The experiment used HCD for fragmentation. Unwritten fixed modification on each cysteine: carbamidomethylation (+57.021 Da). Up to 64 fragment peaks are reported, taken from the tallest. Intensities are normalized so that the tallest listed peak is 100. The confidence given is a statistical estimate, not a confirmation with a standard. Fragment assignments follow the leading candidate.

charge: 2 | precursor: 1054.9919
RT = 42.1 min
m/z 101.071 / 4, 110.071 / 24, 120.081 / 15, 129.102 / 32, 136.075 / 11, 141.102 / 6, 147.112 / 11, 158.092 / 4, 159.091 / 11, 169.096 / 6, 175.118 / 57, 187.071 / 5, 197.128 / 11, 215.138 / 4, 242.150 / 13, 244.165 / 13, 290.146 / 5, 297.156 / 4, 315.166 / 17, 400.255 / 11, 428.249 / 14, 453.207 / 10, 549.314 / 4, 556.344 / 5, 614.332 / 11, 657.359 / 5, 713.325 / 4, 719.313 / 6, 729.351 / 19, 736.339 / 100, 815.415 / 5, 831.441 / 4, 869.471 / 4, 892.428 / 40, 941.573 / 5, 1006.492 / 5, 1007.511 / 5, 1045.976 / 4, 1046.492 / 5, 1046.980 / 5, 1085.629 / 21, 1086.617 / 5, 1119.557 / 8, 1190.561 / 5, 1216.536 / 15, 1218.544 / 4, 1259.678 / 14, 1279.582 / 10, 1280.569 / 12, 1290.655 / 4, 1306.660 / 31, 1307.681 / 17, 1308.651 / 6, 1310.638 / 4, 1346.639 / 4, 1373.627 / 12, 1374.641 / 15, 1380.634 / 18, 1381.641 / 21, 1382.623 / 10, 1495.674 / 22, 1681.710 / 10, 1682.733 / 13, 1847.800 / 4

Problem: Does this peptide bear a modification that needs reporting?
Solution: No, nothing to report.

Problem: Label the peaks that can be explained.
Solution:
- 136.075: imm Y
- 158.092: y1-17
- 159.091: imm W
- 169.096: b2-17
- 175.118: y1
- 187.071: GE internal
- 197.128: VP internal
- 290.146: y2
- 297.156: b3-18
- 315.166: b3
- 400.255: a4
- 428.249: b4
- 453.207: y3
- 614.332: b5
- 719.313: y5-17
- 729.351: b6
- 736.339: y5
- 892.428: y7
- 1045.976: precursor-18^2
- 1046.492: precursor-17^2
- 1119.557: y9
- 1279.582: y10
- 1380.634: y11
- 1381.641: y11 isotope
- 1495.674: y12

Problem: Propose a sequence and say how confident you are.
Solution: KGELWDTCNIGVPWYDR
Match probability: 0.99

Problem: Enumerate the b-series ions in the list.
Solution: b3, b4, b5 and b6.

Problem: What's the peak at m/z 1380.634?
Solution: The peak at m/z 1380.634 is the ion y11, which here means the last 11 residues (TCNIGVPWYDR), charge 1+.